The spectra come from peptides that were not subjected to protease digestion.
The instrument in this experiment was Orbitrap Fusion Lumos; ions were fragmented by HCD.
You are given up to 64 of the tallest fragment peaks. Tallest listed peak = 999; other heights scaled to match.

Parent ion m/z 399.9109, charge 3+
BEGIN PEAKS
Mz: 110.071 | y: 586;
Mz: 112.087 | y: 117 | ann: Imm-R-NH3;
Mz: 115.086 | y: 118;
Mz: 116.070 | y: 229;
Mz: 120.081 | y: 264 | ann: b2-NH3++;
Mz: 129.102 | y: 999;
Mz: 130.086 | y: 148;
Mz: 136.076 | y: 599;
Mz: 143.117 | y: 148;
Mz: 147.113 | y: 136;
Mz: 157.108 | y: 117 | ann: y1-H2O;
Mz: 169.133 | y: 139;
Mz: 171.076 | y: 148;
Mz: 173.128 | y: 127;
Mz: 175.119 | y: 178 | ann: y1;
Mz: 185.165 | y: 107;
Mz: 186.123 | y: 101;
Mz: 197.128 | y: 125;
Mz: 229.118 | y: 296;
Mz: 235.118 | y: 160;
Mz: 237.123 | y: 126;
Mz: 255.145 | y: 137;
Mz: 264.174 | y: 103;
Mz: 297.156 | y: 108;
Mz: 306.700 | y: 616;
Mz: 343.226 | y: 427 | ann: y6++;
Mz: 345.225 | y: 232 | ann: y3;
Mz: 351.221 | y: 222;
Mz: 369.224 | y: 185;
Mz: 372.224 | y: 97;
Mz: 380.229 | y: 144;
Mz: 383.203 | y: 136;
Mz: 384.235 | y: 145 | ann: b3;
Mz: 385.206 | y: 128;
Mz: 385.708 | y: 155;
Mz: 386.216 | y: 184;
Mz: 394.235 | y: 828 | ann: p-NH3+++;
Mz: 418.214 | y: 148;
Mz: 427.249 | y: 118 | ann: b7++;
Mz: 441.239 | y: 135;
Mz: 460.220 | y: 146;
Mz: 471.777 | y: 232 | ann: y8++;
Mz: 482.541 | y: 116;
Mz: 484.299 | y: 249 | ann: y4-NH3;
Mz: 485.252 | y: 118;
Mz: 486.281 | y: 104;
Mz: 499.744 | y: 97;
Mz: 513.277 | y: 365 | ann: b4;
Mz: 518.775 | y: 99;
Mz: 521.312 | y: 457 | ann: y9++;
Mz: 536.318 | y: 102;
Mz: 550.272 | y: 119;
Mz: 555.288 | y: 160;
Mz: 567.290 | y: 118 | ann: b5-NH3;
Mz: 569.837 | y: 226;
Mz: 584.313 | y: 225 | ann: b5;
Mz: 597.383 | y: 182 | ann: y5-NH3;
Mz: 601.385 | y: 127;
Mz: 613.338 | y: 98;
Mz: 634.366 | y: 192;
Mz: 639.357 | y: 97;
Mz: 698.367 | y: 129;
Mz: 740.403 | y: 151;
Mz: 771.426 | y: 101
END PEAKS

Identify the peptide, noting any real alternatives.
RVQEALRVAR (confidence 99%)